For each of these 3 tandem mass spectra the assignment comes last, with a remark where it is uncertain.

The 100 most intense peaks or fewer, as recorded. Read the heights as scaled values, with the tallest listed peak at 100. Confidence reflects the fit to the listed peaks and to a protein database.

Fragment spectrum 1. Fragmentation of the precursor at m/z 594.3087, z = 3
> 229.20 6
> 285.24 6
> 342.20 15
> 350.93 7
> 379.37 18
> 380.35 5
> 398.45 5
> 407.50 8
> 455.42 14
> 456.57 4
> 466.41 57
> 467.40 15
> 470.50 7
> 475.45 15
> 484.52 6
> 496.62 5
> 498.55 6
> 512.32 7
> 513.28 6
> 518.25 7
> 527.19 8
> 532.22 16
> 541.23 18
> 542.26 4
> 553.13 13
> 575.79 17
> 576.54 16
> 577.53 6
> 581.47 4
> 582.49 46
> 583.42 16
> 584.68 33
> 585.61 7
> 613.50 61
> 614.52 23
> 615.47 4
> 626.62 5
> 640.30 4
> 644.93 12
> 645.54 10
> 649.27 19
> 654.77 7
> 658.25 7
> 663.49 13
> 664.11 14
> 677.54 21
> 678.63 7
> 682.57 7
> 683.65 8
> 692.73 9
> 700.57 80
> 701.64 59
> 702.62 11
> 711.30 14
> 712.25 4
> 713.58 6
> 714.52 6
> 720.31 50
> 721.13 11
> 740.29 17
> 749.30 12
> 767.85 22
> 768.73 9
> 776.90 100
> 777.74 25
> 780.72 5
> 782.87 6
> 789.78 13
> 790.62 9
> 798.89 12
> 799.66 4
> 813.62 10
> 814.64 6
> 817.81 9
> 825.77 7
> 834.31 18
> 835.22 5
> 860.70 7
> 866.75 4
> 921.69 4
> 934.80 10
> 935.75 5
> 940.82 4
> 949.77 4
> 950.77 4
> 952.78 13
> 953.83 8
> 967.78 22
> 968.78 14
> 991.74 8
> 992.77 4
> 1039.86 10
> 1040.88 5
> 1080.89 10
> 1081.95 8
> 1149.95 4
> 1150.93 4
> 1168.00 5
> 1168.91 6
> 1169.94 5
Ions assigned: 475.45 = y5, 677.54 = y7 +TT, 921.69 = y9 +ML, 692.73 = y13(2+), 749.30 = y14(2+) +L, 798.89 = y15(2+) +V, 834.31 = y16(2+) +A, 285.24 = b3 +NAV, 398.45 = b4 +L, 860.70 = b8, 991.74 = b9 +M, 553.13 = b10(2+) +L, 682.57 = b13(2+) +TTG, 683.65 = y13-H2O(2+), 644.93 = b12-H2O(2+), 789.78 = y15-H2O(2+) or b7, 678.63 = y7 iso1
Best hit: NAVLYDLAMLTTGEAAK - 90%

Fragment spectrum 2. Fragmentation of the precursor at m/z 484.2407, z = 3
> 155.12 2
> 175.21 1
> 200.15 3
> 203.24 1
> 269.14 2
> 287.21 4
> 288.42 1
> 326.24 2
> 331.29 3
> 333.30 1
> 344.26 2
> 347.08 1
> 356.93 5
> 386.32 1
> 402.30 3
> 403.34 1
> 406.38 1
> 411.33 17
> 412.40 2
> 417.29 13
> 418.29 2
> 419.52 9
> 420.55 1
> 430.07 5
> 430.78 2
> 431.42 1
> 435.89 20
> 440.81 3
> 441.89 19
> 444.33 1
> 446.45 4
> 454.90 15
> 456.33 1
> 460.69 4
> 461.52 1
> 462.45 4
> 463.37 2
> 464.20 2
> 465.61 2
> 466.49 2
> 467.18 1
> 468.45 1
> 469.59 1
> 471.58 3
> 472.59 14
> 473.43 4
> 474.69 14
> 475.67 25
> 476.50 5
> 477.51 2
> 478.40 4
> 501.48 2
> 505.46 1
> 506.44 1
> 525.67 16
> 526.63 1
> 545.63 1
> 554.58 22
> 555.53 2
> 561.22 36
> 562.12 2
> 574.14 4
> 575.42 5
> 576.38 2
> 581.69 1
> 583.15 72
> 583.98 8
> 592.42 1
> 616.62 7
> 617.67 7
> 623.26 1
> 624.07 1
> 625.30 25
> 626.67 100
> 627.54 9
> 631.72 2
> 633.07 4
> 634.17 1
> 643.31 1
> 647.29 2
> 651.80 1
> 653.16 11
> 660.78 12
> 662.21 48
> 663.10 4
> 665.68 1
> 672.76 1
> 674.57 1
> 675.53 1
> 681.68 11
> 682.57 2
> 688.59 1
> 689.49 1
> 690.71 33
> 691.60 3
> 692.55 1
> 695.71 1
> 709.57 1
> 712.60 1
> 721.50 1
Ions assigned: 575.42 = y5, 554.58 = y9(2+), 583.15 = y10(2+) +G, 626.67 = y11(2+) +S, 662.21 = y12(2+) +A, 441.89 = y12(3+), 690.71 = y13(2+) +G, 200.15 = b3 +AGA, 287.21 = b4 +S, 269.14 = b4-H2O, 576.38 = y5 iso1
Best hit: AGASGFTFHIEASR - 99%

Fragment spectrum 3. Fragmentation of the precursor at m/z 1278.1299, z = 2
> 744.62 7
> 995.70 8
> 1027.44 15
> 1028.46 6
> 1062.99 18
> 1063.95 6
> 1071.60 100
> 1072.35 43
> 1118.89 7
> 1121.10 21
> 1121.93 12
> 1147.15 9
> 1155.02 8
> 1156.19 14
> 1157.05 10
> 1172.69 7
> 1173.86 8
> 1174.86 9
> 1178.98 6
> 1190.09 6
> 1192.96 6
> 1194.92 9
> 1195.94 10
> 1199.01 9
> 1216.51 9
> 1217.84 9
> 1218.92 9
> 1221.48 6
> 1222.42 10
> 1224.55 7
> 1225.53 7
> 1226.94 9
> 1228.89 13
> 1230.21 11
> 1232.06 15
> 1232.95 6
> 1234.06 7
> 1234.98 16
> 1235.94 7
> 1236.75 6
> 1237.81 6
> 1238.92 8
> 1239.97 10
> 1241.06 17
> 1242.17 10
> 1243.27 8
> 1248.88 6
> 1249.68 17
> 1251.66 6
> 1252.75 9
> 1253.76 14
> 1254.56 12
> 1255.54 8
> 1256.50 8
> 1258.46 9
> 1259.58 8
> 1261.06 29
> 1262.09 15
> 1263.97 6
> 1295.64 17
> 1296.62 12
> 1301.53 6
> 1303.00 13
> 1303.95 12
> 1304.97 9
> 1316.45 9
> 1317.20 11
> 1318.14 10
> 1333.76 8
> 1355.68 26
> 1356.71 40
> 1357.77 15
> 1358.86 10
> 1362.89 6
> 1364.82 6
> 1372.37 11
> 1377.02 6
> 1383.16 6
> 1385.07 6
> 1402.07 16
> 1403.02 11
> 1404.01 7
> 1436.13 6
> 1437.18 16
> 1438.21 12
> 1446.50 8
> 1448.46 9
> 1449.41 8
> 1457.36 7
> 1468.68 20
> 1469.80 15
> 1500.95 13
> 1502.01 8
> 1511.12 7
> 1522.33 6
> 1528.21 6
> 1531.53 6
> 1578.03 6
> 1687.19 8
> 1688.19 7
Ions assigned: 744.62 = y7, 1173.86 = y11, 1303.00 = y12 +E, 1402.07 = y13 +V, 1500.95 = y14 +V, 1687.19 = y15 +W, 1253.76 = b11, 1364.82 = b12-H2O, 1254.56 = b11 iso1, 1303.95 = y12 iso1, 1403.02 = y13 iso1, 1502.01 = y14 iso1, 1688.19 = y15 iso1
Best hit: DSLVPGNWWVVENTDVVVNEAGR - 45% / DSIVPGNWWVVENTDVVVNEAGR - 45%

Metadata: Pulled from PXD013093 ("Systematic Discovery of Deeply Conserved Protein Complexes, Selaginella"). Taxon: Selaginella moellendorffii. enzyme=trypsin. The instrument used was Orbitrap Fusion Lumos. Low-resolution MS/MS; allow 0.5 m/z on fragment masses.